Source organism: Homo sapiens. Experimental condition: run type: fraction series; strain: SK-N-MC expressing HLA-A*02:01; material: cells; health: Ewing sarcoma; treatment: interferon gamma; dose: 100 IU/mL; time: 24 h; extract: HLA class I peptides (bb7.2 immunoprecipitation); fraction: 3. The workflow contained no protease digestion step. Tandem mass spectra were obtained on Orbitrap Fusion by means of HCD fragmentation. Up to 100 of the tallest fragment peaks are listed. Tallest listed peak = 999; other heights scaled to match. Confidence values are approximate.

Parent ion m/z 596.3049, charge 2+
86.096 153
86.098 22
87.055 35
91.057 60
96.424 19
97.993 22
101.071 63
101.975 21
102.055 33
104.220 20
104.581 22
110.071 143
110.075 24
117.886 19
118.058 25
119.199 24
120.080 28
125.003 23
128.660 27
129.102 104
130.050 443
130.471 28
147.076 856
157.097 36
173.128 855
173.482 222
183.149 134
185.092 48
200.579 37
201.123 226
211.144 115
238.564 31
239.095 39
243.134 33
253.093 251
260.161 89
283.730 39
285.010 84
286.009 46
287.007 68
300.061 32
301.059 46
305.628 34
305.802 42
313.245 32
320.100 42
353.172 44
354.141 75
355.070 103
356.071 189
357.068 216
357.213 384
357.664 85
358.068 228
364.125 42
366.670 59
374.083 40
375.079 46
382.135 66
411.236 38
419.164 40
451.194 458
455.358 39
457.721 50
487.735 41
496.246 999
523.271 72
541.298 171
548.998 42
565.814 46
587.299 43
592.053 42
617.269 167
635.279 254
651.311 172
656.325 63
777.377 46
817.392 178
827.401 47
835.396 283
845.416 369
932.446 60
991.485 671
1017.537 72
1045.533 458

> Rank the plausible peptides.
SLPTHDPSPLQ, probability 99%

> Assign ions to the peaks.
mz,ion
147.076,y1
260.161,y2
357.213,y3
541.298,y5
656.325,y6
991.485,y9
496.246,y9(2+)
201.123,b2
651.311,b6
835.396,b8
932.446,b9
1045.533,b10
523.271,b10(2+)
130.050,y1-17
243.134,y2-17
487.735,y9-17(2+)
817.392,b8-18
457.721,b9-18(2+)
173.128,a2
1017.537,a10
587.299,precursor-18(2+)
157.097,internal-PS-28
183.149,internal-LP-28
185.092,internal-PS
211.144,internal-LP
253.093,internal-HD
354.141,internal-THD
451.194,internal-PTHD
635.279,internal-PTHDPS
86.096,Imm-L/I
101.071,Imm-Q
110.071,Imm-H